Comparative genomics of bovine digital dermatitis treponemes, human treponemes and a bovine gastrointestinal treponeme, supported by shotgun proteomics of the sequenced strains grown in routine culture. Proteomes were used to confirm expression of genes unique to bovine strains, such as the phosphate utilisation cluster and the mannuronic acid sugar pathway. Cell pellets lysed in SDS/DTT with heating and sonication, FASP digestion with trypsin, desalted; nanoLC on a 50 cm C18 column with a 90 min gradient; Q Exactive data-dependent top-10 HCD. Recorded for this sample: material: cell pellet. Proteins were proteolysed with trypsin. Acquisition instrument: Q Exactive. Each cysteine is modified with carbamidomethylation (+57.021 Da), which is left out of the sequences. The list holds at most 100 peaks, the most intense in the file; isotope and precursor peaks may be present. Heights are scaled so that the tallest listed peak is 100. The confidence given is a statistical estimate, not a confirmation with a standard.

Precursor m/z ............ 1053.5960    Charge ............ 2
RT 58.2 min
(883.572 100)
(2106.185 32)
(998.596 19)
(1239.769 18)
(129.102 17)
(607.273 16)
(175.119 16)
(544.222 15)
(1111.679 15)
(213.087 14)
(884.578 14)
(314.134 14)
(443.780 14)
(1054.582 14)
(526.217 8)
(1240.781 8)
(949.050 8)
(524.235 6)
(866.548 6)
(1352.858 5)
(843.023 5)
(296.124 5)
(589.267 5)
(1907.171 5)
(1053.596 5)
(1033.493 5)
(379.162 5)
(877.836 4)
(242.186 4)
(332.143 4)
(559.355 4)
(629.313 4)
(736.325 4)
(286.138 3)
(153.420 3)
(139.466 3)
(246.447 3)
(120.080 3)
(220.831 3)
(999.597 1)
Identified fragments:
ion	m/z
y1	175.119
y5	559.355
y8	883.572
y9	998.596
y10	1111.679
y11	1239.769
y12	1352.858
b5	524.235
y8-NH3	866.548
b6-H2O	607.273
parent++	1053.596
parent	2106.185
int(PD)	213.087
int(IK)	242.186
int(PDT-H2O)	296.124
int(PDT)	314.134
int(TTE)	332.143
int(PDTTE)	544.222
y8 isotope	884.578
y9 isotope	999.597
y11 isotope	1240.781
Matches:
1) (pyro)-QVPDTTEIKLDPVKGTLIR: strong, 90%
Molecular formula: C94H160N24O30; Monoisotopic mass: 2105.1732 Da; Mass error: +2.0 ppm; Matched intensity: 74%; Protein: Electron transfer flavoprotein subunit beta (etfB, A0A0B7GYW9); Position in protein: 9-27; Precursor neutral mass: 2105.177 Da; Order not fixed by the main ion series: Q1-T5, T6-E7, P12-K14, G15-I18